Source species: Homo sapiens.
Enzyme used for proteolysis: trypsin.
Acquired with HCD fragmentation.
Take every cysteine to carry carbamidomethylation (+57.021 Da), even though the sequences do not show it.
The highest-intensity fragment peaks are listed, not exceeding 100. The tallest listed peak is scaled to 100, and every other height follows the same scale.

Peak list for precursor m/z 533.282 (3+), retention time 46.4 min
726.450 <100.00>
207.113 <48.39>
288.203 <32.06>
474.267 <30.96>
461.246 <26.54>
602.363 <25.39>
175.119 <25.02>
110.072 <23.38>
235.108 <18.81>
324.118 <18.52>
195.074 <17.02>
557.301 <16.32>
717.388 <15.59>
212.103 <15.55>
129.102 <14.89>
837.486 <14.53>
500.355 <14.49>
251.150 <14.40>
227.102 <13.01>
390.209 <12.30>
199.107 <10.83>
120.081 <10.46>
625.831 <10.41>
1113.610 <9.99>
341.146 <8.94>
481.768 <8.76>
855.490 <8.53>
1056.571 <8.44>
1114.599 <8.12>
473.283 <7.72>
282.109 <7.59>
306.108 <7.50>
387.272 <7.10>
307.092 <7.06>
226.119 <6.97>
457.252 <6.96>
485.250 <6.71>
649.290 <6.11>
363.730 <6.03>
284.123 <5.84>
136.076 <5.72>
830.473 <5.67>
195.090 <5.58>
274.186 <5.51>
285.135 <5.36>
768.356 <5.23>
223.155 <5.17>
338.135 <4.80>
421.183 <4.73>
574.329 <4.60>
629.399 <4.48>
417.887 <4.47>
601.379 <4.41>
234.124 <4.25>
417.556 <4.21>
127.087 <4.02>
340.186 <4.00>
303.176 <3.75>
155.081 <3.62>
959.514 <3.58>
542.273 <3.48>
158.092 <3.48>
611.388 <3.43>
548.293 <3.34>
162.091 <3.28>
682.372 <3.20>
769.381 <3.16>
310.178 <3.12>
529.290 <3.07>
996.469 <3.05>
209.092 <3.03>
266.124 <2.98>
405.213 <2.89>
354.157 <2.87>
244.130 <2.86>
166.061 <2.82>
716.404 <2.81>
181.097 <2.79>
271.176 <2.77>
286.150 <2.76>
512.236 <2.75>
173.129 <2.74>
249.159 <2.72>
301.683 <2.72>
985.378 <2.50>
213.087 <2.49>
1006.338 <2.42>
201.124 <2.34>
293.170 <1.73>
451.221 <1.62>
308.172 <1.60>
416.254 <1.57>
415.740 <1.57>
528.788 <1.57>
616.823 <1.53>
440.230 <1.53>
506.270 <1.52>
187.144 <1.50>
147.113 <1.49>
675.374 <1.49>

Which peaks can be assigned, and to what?
110.072	Imm-H
120.081	Imm-F
158.092	y1-NH3
175.119	y1
207.113	a2
234.124	b4-H2O++
235.108	b2
271.176	y2-NH3
284.123	int GPE
288.203	y2
293.170	y5-NH3++
301.683	y5++
308.172	int LHG
340.186	int PEL
415.740	y7++
417.556	y11+++
417.887	y11+++ M+1
421.183	int HGPE
474.267	y4
485.250	b4
528.788	y9++
542.273	b5
548.293	y10-H2O++
557.301	y10++
602.363	y5
616.823	y11-H2O++
625.831	y11++
682.372	y12++
717.388	y6
830.473	y7
959.514	y8
996.469	b9
1056.571	y9

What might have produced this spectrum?
SFLHGPELDKGQ[Deamidated]LR
Assignment confidence: 0.99